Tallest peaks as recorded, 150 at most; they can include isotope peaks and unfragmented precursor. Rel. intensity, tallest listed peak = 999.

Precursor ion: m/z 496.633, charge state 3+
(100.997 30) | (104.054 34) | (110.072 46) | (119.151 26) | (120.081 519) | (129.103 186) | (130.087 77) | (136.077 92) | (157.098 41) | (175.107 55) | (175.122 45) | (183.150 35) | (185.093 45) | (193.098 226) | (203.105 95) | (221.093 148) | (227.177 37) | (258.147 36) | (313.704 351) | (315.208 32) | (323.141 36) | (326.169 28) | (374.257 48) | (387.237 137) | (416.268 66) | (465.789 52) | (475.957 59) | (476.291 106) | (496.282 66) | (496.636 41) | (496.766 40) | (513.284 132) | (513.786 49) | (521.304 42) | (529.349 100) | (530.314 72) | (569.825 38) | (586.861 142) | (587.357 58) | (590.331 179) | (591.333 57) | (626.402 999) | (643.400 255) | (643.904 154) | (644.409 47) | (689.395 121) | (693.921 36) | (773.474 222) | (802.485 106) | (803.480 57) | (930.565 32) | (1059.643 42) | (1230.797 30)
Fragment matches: 175.122: y1+ +R; 374.257: y3+ +AK; 590.331: y5+ +SE; 689.395: y6+ +V; 802.485: y7+ +L; 930.565: y8+ +K; 465.789: y8++; 1059.643: y9+ +E; 530.314: y9++; 586.861: y10++ +L; 643.400: y11++ +L; 693.921: y12++ +T; 203.105: b2+ +TT; 521.304: y9-H2O++; 185.093: b2-H2O+; 175.107: a2+; 496.636: p+++; 591.333: y5+ 13C; 643.904: y11++ 13C; 644.409: y11++ 13C2
Sequence: TTLLEKLVSEAKR - near certain
Chemical formula: C65H118N18O21; From protein: Molybdopterin-guanine dinucleotide biosynthesis protein MobB (DEACI_0232, A0A8S0X706); Protein positions: 28-40; Observed mass: 1486.877 Da
Likely also present: GYFPLQLR (2+, m/z 497.28): 221.093: b2+; 416.268: y3+; 529.349: y4+; 626.402: y5+; 773.474: y6+

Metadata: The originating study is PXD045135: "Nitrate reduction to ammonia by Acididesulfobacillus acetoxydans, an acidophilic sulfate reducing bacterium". Species of origin: Acididesulfobacillus acetoxydans. Recorded for this sample: strain: DSM 29876; material: cells; medium: anoxic basal medium with glycerol and yeast extract; time: mid-exponential phase; treatment: sulfate as electron acceptor (20 mM sulfate). The enzyme used for digestion was trypsin. Fragmentation: HCD; instrument: Orbitrap Exploris 480.